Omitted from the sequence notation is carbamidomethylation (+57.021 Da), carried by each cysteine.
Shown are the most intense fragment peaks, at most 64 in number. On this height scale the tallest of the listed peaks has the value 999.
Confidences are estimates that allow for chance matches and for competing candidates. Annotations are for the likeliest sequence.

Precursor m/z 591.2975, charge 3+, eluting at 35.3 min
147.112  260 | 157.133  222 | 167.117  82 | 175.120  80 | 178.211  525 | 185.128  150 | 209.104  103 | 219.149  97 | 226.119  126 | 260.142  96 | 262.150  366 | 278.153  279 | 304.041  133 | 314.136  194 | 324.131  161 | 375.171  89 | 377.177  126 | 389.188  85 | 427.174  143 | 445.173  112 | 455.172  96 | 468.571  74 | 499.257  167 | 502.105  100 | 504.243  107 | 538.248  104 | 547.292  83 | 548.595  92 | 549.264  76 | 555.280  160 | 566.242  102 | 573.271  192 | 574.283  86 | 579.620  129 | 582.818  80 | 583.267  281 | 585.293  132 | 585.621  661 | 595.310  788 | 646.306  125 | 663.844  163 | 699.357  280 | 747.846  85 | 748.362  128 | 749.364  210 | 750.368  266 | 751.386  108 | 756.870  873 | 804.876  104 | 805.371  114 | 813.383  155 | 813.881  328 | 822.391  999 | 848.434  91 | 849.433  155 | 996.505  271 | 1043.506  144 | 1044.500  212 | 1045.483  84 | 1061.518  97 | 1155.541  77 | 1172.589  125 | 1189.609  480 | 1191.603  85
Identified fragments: 147.11 -> y1 +K; 1189.61 -> y10; 595.31 -> y10++; 663.84 -> y11++ +H; 699.36 -> y12++ +A; 756.87 -> y13++ +D; 822.39 -> y14++ +M; 548.60 -> y14+++; 260.14 -> b2 +KM; 375.17 -> b3 +D; 583.27 -> b5 +AH; 389.19 -> b7++ +PP; 813.38 -> b14++; 1172.59 -> y10-NH3; 748.36 -> y13-NH3++; 813.88 -> y14-NH3++; 566.24 -> b5-NH3; 747.85 -> b13-NH3++; 804.88 -> b14-NH3++; 585.29 -> p-H2O+++; 585.62 -> p-NH3+++; 209.10 -> int. AH; 324.13 -> int. DAH; 455.17 -> int. MDAH; 805.37 -> b14-NH3++ M+1
Rank 1: KMDAHPPRLFACSNK
Conf.: 99%
Calculated mass: 1770.8658 Da | Mass error: +2.8 ppm | Explained intensity: 53% | Backbone bonds with an ion: 7 of 14 | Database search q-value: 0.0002 | Neutral mass: 1770.871 Da

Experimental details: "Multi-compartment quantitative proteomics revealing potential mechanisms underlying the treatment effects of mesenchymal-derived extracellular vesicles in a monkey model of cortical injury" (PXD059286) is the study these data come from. Sample source (organism): Macaca mulatta. Experimental condition: material: depleted plasma; health: cortical injury of primary motor cortex; time: 14 days after injury (before second infusion). Peptides were produced with trypsin as the protease. Recorded with HCD fragmentation (instrument: Orbitrap Fusion Lumos).